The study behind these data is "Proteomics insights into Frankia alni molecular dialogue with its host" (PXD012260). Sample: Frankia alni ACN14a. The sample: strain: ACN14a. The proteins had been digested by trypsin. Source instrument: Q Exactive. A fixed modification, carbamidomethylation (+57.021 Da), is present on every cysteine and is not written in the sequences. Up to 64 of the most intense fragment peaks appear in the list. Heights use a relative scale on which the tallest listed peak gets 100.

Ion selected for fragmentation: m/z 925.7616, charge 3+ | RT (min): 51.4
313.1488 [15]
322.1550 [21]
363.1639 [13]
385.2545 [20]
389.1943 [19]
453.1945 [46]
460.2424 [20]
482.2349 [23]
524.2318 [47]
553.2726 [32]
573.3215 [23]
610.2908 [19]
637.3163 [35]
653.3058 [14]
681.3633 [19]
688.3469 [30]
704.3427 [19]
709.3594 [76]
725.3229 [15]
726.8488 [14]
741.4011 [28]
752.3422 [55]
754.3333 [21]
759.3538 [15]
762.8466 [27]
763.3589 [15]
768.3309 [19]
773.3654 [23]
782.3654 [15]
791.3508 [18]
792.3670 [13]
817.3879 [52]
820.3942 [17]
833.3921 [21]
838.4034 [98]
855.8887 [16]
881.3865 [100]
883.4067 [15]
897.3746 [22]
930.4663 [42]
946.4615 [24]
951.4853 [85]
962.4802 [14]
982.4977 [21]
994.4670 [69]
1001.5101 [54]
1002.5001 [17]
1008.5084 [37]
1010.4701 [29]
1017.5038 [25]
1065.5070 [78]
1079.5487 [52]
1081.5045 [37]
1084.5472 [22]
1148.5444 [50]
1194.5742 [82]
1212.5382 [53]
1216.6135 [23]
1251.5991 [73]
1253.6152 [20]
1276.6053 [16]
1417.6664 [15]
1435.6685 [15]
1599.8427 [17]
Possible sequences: {"LSGSHAGVEIGADGPSQM(ox)ALEDLAMM(ox)R": "75%", "LSGSHAGVEIGADGPSQM(ox)ALEDLAM(ox)MR": "25%"}
Protein: Transketolase (TK) (tktB, Q0RP63)
Position in protein: 370-396
Organism: Frankia alni
Observed mass: 2774.263 Da
Matched peaks under the best match:
m/z 322.1550: y2
m/z 453.1945: y3
m/z 524.2318: y4
m/z 637.3163: y5
m/z 752.3422: y6
m/z 881.3865: y7
m/z 994.4670: y8
m/z 1065.5070: y9
m/z 1212.5382: y10
m/z 762.8466: y13(2+)
m/z 791.3508: y14(2+)
m/z 482.2349: b5
m/z 553.2726: b6
m/z 610.2908: b7
m/z 709.3594: b8
m/z 838.4034: b9
m/z 951.4853: b10
m/z 1008.5084: b11
m/z 1079.5487: b12
m/z 1194.5742: b13
m/z 1251.5991: b14
m/z 1435.6685: b16
m/z 782.3654: b17(2+)
m/z 855.8887: b18(2+)
m/z 389.1943: y3-CH4SO
m/z 688.3469: y6-CH4SO
m/z 817.3879: y7-CH4SO
m/z 930.4663: y8-CH4SO
m/z 1001.5101: y9-CH4SO
m/z 1148.5444: y10-CH4SO
m/z 1276.6053: y11-CH4SO
m/z 754.3333: y13-NH3(2+)
m/z 759.3538: y14-CH4SO(2+)
m/z 820.3942: b9-H2O
m/z 1417.6664: b16-H2O
m/z 773.3654: b17-H2O(2+)
m/z 681.3633: a8
m/z 313.1488: internal-PSQ